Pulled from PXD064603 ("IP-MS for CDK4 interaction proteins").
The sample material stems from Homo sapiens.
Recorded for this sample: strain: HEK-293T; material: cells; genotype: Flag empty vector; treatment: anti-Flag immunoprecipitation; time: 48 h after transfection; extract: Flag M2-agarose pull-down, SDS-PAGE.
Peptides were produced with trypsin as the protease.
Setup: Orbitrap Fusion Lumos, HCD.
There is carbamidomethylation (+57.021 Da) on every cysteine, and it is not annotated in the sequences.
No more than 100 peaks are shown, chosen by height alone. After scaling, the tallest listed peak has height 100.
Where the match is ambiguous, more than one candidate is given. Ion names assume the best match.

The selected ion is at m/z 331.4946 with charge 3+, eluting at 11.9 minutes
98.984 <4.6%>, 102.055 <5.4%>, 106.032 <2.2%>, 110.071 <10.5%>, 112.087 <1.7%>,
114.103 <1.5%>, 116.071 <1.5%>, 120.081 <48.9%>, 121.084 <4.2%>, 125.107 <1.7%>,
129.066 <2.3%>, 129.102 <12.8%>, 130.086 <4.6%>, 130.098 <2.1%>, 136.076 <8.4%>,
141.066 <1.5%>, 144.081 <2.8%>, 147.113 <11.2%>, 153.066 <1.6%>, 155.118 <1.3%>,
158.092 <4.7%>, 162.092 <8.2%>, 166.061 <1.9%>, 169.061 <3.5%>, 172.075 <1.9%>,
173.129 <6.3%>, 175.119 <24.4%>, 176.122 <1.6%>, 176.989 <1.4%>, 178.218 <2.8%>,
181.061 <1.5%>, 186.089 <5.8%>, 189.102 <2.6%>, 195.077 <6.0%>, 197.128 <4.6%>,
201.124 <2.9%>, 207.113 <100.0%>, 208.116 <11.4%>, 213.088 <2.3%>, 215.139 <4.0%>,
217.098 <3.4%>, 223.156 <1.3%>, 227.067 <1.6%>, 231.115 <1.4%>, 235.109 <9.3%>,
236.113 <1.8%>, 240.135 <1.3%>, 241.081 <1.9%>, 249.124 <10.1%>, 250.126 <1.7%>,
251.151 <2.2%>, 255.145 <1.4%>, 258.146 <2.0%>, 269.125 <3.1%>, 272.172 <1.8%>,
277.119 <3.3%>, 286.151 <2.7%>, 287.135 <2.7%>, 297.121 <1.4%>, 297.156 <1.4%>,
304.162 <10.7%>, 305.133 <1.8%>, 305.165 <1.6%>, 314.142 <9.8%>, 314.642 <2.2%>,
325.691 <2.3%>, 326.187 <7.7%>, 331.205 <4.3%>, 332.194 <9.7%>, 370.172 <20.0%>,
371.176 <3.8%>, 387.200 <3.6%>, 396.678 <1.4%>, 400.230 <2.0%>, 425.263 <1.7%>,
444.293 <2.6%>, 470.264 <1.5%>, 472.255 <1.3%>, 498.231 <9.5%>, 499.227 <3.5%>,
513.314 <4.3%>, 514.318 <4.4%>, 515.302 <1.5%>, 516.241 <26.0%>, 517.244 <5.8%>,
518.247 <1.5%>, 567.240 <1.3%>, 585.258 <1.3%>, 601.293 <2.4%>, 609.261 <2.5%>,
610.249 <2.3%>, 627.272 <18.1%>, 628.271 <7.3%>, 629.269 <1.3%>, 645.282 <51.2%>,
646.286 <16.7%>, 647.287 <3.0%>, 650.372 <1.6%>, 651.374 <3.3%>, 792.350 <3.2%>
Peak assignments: y1 (175.119) | y2 (272.172) | y4 (516.241) | y5 (645.282) | y6 (792.350) | y6 2+ (396.678) | b2 (201.124) | y1-NH3 (158.092) | y2-NH3 (255.145) | y4-H2O (498.231) | y5-H2O (627.272) | y5-H2O 2+ (314.142) | a2 (173.129) | imm. E (102.055) | imm. R-NH3 (112.087) | imm. F (120.081) | imm. F isotope (121.084) | y1 isotope (176.122) | y5-H2O 2+ isotope (314.642) | y4 isotope (517.244) | y4 2nd isotope (518.247) | y5-H2O isotope (628.271) | y5 isotope (646.286) | y5 2nd isotope (647.287)
Matches: {"ISFEDEPR": 0.95}
PTMs: none | Molecular formula: C43H65N11O16 | Protein: Sodium bicarbonate cotransporter 3 (SLC4A7, Q9Y6M7) | Protein positions: 1197-1204 | Species: Homo sapiens | Neutral mass: 991.462 Da